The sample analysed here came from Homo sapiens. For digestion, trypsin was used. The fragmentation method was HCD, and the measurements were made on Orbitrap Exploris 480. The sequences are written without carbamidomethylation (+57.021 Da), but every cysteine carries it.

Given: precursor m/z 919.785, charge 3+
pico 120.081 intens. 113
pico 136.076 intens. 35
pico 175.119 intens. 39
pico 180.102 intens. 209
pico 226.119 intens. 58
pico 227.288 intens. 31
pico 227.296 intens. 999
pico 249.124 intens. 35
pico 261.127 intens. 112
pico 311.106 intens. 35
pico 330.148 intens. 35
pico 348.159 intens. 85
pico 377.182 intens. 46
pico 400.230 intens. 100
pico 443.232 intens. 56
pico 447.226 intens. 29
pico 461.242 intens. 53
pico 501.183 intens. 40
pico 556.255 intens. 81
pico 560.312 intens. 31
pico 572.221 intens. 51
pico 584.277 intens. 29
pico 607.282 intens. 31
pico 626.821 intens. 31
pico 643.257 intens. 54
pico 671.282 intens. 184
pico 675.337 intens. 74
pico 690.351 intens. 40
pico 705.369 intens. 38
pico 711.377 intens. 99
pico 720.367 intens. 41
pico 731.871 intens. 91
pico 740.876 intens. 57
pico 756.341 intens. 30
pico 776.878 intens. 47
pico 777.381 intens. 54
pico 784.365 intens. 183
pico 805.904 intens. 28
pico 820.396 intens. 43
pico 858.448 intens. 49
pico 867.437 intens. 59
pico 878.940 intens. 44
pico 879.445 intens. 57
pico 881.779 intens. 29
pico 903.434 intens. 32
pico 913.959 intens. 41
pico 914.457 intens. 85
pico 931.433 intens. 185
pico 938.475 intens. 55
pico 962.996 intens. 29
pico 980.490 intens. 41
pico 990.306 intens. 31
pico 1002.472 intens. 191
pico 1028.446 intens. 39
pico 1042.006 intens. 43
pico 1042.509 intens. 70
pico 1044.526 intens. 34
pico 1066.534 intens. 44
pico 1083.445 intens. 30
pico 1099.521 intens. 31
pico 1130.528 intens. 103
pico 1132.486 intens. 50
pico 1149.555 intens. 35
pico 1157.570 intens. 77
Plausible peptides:
#1 IM[Oxidation]SLVDPNHSGLVTFQAFIDFM[Oxidation]SR [99%]
Mods: oxidation on M2 and oxidation on M22 | Monoisotopic mass: 2756.3302 Da | Share of listed intensity explained: 48% | Backbone bonds with an ion: 15 of 23 | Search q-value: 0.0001 | From protein: Alpha-actinin-4 (ACTN4, O43707) | Protein positions: 814-837 | Residues the ladder does not order: I1-M2, P7-G11, L12-V13, F21-S23
Fragment assignments: {"175.119": "y1", "556.255": "y4", "671.282": "y5", "784.365": "y6", "931.433": "y7", "1002.472": "y8", "1130.528": "y9", "1042.006": "y18 2+", "1099.521": "y19 2+", "261.127": "b2", "348.159": "b3", "461.242": "b4", "560.312": "b5", "675.337": "b6", "584.277": "b11 2+", "690.351": "b13 2+", "740.876": "b14 2+", "913.959": "b17 2+", "607.282": "y5-CH4SO", "720.367": "y6-CH4SO", "867.437": "y7-CH4SO", "938.475": "y8-CH4SO", "1066.534": "y9-CH4SO", "330.148": "b3-H2O", "443.232": "b4-H2O", "731.871": "b14-H2O 2+", "805.904": "b15-NH3 2+", "377.182": "internal TFQ", "447.226": "internal M[Oxidation]SLV", "120.081": "Imm-F", "914.457": "b17 2+ isotope", "1042.509": "y18 2+ isotope"}